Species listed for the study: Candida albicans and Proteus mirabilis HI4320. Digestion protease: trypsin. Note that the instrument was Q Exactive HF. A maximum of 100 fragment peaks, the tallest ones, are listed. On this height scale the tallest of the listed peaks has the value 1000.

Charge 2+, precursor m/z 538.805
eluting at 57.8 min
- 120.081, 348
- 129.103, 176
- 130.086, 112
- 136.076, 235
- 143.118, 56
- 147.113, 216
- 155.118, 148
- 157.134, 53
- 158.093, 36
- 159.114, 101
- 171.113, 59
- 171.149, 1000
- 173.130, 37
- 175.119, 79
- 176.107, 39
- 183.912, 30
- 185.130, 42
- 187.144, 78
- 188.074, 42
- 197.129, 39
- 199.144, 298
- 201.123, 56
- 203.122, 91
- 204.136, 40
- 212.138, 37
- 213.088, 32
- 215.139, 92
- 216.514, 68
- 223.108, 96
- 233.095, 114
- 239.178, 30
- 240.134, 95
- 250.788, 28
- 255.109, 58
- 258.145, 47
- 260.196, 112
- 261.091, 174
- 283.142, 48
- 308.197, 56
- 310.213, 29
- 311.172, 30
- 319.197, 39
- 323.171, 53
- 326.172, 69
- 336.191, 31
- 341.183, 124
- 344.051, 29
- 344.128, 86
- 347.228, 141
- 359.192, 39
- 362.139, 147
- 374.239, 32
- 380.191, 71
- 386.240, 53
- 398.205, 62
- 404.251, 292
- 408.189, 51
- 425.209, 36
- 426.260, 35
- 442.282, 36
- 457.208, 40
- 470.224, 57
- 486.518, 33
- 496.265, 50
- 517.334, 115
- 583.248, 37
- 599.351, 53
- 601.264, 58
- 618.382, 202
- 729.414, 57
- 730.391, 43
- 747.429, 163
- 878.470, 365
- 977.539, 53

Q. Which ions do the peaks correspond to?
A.
  147.113 y(1)
  260.196 y(2)
  347.228 y(3)
  404.251 y(4)
  517.334 y(5)
  618.382 y(6)
  747.429 y(7)
  878.470 y(8)
  977.539 y(9)
  199.144 b(2)
  730.391 b(7)
  129.103 y(1)-H2O
  130.086 y(1)-NH3
  386.240 y(4)-H2O
  729.414 y(7)-H2O
  171.149 a(2)
  143.118 LG-CO internal
  171.113 LG internal
  173.130 SI-CO internal
  187.144 TL-CO internal
  197.129 TL-H2O internal
  201.123 SI internal
  215.139 TL internal
  233.095 ME-CO internal
  240.134 LGS-H2O internal
  258.145 LGS internal
  261.091 ME internal
  344.128 MET-H2O internal
  359.192 TLGS internal
  362.139 MET internal

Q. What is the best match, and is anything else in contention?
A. VVMETLGSIK 99%

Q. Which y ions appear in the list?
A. y1, y2, y3, y4, y5, y6, y7, y8 and y9.

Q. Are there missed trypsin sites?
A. The peptide contains none.

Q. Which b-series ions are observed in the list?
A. b2 and b7.